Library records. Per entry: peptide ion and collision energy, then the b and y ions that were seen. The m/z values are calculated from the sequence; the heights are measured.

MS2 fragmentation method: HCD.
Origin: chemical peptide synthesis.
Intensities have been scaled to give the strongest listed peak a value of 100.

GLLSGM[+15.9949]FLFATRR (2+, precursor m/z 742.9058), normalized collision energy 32
171.11 / 31 b2
175.12 / 100 y1
284.20 / 26 b3
371.23 / 13 b4
601.31 / 20 y10^2
650.37 / 12 y5
763.46 / 7 y6
910.53 / 9 y7

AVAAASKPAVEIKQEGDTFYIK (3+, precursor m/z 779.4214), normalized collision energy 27
147.11 / 57 y1
171.11 / 97 b2
242.15 / 92 b3
260.20 / 26 y2
313.19 / 63 b4
384.22 / 28 b5
423.26 / 17 y3
471.26 / 23 b6
570.33 / 14 y4
599.35 / 21 b7
614.81 / 30 y10^2
671.36 / 60 y11^2
671.38 / 60 y5
682.90 / 19 b14^2
833.44 / 23 b17^2
843.42 / 56 y7
869.46 / 100 y15^2
933.50 / 22 y16^2
957.50 / 20 b19^2
972.47 / 38 y8
977.02 / 68 y17^2
995.55 / 45 b11
1012.54 / 82 y18^2
1048.06 / 33 y19^2
1083.58 / 93 y20^2
1095.58 / 57 b21^2
1100.53 / 62 y9
1108.64 / 32 b12
1228.62 / 32 y10

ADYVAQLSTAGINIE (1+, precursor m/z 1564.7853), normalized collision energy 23
520.24 / 8 b5
616.33 / 5 y6
648.30 / 20 b6
717.38 / 19 y7
761.38 / 71 b7
804.41 / 34 y8
848.41 / 26 b8
917.49 / 24 y9
949.46 / 19 b9
1020.50 / 59 b10
1045.55 / 14 y10
1077.52 / 72 b11
1116.59 / 16 y11
1190.61 / 90 b12
1304.65 / 25 b13
1417.73 / 100 b14